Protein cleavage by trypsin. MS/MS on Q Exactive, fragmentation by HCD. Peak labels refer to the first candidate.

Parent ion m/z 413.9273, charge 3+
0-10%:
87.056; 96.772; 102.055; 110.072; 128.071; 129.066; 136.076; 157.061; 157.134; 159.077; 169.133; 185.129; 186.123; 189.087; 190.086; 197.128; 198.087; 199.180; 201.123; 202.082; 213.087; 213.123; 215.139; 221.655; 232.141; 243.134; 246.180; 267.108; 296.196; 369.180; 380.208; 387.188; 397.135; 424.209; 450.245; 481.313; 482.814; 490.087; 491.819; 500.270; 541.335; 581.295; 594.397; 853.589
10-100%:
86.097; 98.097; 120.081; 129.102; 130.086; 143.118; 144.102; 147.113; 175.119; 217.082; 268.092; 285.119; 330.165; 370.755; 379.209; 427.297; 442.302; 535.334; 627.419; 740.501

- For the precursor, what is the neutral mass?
  The neutral mass is 1238.760 Da, from (m/z − 1.00728) × 3.

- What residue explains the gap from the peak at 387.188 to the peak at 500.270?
  The gap amounts to 113.082; the matching residue is leucine or isoleucine (L/I) at residue mass 113.084.

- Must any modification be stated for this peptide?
  Yes, specifically carbamidomethylation on the N-terminus.

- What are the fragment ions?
  147.113 = y1, 246.180 = y2, 442.302 = y4, 221.655 = y4 2+, 627.419 = y6, 740.501 = y7, 370.755 = y7 2+, 853.589 = y8, 427.297 = y8 2+, 491.819 = y9 2+, 535.334 = y10 2+, 387.188 = b3, 500.270 = b4, 129.102 = y1-H2O, 130.086 = y1-NH3, 482.814 = y9-H2O 2+, 369.180 = b3-H2O, 143.118 = a1, 169.133 = int PV-CO, 186.123 = int GK, 189.087 = int SE-CO, 197.128 = int PV, 215.139 = int EL-CO, 217.082 = int SE, 243.134 = int EL, 296.196 = int PVV, 330.165 = int SEL, 86.097 = Imm-L/I, 102.055 = Imm-E

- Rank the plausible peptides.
  * (+57.02)-LSELLGKPVVK: probable

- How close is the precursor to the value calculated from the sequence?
  The error is +0.2 ppm, given a calculated m/z of 413.9272.

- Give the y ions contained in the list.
  y1, y2, y4, y6, y7, y8, y9 and y10.

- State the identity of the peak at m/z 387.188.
  The annotation at m/z 387.188 is b3, which stands for the first 3 residues (LSE), charge 1+.